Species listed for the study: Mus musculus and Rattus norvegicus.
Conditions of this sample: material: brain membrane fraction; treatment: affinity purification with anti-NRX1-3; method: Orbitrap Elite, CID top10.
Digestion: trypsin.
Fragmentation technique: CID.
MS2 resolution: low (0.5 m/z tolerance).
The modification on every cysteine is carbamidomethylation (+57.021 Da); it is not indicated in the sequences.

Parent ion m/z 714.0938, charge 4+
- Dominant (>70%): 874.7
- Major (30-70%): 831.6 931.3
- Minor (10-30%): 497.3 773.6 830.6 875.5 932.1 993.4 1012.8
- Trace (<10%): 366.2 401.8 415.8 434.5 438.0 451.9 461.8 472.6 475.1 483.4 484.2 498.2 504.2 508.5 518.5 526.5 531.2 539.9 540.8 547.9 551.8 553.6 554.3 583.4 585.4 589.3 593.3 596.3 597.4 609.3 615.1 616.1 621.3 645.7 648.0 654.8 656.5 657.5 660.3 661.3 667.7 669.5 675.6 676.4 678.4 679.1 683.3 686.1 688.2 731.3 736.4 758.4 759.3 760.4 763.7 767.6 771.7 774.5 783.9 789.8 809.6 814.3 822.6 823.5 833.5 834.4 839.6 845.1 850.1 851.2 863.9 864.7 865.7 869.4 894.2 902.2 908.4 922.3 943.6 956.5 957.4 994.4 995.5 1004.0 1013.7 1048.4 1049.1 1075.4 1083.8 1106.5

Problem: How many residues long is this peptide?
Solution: A total of 25 residues.

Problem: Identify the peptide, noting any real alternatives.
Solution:
- MHCCVAAYISDYAFLGTALLPHQSK (secure)

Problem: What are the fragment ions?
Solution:
| m/z | ion |
|---|---|
| 596.3 | y5 |
| 822.6 | y7 +LL |
| 656.5 | y12(2+) |
| 773.6 | y14(2+) +YA |
| 874.7 | y16(2+) +SD |
| 931.3 | y17(2+) +I |
| 1012.8 | y18(2+) +Y |
| 1083.8 | y20(2+) +AA |
| 759.3 | b6 |
| 993.4 | b8 +AY |
| 497.3 | b8(2+) |
| 597.4 | b10(2+) +IS |
| 875.5 | y8-H2O |
| 830.6 | b7 or y15(2+) |
| 760.4 | b6 isotope |

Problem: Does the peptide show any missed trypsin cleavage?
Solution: Missed cleavages: none.

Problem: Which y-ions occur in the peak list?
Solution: y5, y7, y12, y14, y16, y17, y18 and y20.